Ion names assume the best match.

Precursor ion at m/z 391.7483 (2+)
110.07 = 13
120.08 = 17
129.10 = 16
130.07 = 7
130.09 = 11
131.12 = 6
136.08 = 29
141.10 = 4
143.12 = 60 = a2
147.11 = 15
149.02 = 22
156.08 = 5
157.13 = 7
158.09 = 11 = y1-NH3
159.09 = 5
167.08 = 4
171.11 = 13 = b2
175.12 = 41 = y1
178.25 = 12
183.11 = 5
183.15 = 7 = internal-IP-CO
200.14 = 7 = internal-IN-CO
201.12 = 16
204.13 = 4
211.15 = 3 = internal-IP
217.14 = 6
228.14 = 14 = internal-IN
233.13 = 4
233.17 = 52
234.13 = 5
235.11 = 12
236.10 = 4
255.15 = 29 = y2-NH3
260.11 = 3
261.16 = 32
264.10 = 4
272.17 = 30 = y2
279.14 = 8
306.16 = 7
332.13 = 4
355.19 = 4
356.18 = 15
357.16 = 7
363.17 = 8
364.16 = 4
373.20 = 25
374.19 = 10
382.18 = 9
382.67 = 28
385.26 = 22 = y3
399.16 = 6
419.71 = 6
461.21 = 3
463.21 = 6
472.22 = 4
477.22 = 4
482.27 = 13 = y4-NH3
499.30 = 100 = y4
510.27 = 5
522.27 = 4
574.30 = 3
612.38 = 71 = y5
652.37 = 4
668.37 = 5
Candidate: GLINIPR
Match confidence: almost certain, 99%
Calculated monoisotopic mass: 781.4810 Da | Precursor mass error: +1.3 ppm | Matched intensity: 46% | Organism: Moorella thermoacetica | Measured neutral mass: 781.482 Da | Residues the ladder does not order: G1-L2

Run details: Organism of origin: Moorella thermoacetica ATCC 39073. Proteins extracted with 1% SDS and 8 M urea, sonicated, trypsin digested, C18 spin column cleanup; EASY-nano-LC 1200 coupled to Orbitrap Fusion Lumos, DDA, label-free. Conditions of this sample: strain: ATCC 39073. Proteolytic enzyme: trypsin. The peptide ions were fragmented by HCD; the mass spectrometer was Orbitrap Fusion Lumos.